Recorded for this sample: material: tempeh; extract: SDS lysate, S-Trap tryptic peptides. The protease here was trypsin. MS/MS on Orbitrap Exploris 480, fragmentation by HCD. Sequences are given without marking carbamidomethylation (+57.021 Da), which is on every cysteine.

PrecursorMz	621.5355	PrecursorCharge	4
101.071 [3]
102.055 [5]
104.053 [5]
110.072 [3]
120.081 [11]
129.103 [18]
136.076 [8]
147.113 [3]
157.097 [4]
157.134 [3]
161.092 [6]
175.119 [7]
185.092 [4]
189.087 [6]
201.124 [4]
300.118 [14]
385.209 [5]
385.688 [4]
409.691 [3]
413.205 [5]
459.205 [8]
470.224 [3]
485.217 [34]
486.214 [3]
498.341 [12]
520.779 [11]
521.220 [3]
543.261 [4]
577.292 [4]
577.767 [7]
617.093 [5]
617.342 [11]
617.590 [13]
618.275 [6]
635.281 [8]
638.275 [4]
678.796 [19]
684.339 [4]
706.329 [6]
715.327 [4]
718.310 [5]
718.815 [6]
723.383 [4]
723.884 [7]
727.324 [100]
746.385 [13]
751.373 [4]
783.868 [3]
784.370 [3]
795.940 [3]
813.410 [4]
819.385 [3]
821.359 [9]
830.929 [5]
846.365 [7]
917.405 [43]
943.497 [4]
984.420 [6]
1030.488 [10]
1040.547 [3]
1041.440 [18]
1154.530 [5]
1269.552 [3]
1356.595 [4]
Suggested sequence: TSDAKDPMAIPSDLGYDENCKR
Confidence: high, 99%
Calculated mass: 2482.1104 Da
Error: +1.0 ppm
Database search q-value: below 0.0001
Ion assignments: 175.12 y1 | 577.29 y4 | 706.33 y5 | 821.36 y6 | 984.42 y7 | 1041.44 y8 | 521.22 y8(2+) | 1154.53 y9 | 577.77 y9(2+) | 1269.55 y10 | 635.28 y10(2+) | 1356.60 y11 | 678.80 y11(2+) | 727.32 y12(2+) | 485.22 y12(3+) | 783.87 y13(2+) | 819.39 y14(2+) | 189.09 b2 | 618.28 b6 | 715.33 b7 | 846.37 b8 | 917.41 b9 | 459.21 b9(2+) | 1030.49 b10 | 718.82 y12-NH3(2+) | 161.09 a2 | 157.10 int. PS-CO | 185.09 int. PS | 300.12 int. PSD | 413.21 int. IPSD | 470.22 int. PSDLG | 102.06 imm. E | 104.05 imm. M | 136.08 imm. Y | 784.37 y13(2+) M+1